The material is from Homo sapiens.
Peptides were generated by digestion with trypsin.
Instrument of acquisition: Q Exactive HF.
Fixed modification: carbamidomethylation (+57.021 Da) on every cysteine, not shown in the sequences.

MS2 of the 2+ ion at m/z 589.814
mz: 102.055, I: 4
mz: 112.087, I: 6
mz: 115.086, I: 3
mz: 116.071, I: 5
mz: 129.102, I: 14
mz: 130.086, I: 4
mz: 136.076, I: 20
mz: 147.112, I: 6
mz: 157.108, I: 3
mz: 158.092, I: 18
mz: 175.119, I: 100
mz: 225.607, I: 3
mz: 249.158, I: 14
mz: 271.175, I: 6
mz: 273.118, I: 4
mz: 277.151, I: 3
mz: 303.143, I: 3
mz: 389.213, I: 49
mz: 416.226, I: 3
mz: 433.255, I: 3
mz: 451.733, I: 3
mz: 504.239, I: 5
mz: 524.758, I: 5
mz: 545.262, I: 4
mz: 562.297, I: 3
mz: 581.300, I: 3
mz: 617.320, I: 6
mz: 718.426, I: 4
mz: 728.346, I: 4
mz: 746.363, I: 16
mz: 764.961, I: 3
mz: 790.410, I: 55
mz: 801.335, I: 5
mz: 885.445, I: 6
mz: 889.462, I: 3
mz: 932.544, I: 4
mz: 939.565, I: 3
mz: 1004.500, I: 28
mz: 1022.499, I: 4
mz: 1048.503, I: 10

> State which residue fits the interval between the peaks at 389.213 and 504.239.
The difference is 115.026, which corresponds to aspartate (D), residue mass 115.027.

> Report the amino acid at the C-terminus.
Arginine, R.

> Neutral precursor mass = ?
1177.613 Da, where the mass equals 2 times (m/z − 1.00728).

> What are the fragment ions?
- y1 +R, 175.119
- y3 +VD, 389.213
- y4 +D, 504.239
- y5 +I, 617.320
- y6 +E, 746.363
- y7++ +R, 451.733
- b2 +IY, 277.151
- b3 +R, 433.255
- b4 +E, 562.297
- b6 +ID, 790.410
- b7 +V, 889.462
- b8 +D, 1004.500
- y1-H2O, 157.108
- y1-NH3, 158.092
- y2-NH3, 273.118
- y6-H2O, 728.346
- y7-NH3, 885.445
- y8-NH3, 1048.503
- y8-NH3++, 524.758
- b3-NH3, 416.226
- b4-NH3, 545.262
- a2, 249.158
- parent-NH3++, 581.300
- imm. E, 102.055
- imm. R-NH3, 112.087
- imm. Y, 136.076

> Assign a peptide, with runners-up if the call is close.
IYREIDVDR
Reliability: high

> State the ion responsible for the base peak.
The ion at m/z 175.119 is y1, corresponding to the last residue (R), charge 1+.

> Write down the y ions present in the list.
y1, y3, y4, y5, y6 and y7.